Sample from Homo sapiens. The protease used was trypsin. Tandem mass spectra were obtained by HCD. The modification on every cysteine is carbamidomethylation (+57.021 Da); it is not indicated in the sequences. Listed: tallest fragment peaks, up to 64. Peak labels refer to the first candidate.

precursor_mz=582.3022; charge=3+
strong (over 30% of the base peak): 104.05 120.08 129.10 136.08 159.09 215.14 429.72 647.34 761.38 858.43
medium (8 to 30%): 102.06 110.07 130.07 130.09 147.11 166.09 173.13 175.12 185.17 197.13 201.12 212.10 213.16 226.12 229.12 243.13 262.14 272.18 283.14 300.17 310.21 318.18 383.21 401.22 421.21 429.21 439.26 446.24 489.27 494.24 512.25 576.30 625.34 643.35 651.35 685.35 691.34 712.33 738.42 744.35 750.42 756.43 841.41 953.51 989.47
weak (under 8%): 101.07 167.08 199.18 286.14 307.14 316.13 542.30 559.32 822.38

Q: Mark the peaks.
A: 102.06 immonium E | 104.05 immonium M | 129.10 y1-H2O | 130.09 y1-NH3 | 147.11 y1 | 159.09 immonium W | 201.12 internal LD-CO | 212.10 internal PN | 215.14 a2 | 229.12 internal LD | 243.13 b2 | 262.14 y2 | 272.18 internal WL-CO | 283.14 internal PNA | 300.17 internal WL | 316.13 internal EW | 401.22 a3 | 421.21 y8-NH3^2 | 429.21 b3 | 429.72 y8^2 | 489.27 y4 | 542.30 b4 | 576.30 y5 | 625.34 b5-H2O | 643.35 b5 | 647.34 y6 | 738.42 b6-H2O | 744.35 y7-NH3 | 756.43 b6 | 761.38 y7 | 841.41 y8-NH3 | 858.43 y8 | 989.47 y9

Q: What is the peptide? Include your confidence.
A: LEWLTLMPNASNLDK
Match probability: 99%

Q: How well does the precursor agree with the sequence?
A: The deviation from the calculated m/z of 582.3028 is -1.0 ppm.

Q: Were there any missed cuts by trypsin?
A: It has none.

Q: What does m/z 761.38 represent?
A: m/z 761.38 is due to y7, that is, the last 7 residues (NASNLDK), charge 1+.

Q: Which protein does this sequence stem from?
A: Extended synaptotagmin-2 (ESYT2, A0FGR8), residues 503 to 517.